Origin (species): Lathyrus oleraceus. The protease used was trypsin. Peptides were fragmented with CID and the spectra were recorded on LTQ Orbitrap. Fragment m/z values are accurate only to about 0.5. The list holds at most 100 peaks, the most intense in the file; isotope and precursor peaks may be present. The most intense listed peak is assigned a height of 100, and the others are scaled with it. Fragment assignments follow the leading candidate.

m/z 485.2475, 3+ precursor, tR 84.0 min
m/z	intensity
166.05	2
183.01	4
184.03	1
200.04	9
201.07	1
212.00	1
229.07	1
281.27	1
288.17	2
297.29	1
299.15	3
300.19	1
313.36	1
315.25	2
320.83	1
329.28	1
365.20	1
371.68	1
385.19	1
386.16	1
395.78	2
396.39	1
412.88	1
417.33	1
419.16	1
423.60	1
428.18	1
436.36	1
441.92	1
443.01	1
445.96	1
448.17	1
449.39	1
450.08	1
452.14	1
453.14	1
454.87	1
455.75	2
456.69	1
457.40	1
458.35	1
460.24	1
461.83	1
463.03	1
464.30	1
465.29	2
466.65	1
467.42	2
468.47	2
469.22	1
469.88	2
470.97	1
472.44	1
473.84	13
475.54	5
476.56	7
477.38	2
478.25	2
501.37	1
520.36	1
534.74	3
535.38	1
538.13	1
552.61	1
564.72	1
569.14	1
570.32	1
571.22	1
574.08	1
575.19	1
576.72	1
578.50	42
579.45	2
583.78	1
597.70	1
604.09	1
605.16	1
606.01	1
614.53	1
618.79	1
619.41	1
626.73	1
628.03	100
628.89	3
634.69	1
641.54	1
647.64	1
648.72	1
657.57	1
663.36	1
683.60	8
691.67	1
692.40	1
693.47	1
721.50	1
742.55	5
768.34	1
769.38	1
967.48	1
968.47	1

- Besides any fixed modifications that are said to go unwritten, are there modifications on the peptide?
  No, none to report.

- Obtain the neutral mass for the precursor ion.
  In daltons, 1452.721, from (m/z − 1.00728) × 3.

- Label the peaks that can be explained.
  183.01 b2-NH3
200.04 b2
288.17 y2
299.15 b3
395.78 y7++
534.74 y9++
578.50 y10++
628.03 y11++
683.60 y12-NH3++

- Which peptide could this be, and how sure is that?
  AQVSYDSASKELR
Match confidence: 99%
Other contenders: none close

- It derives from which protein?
  Legume lectin domain-containing protein (KIW84_023895, A0A9D4YE59, Pisum sativum), residues 214 to 226.

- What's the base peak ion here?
  m/z 628.03 represents y11++, namely the last 11 residues (VSYDSASKELR), charge 2+.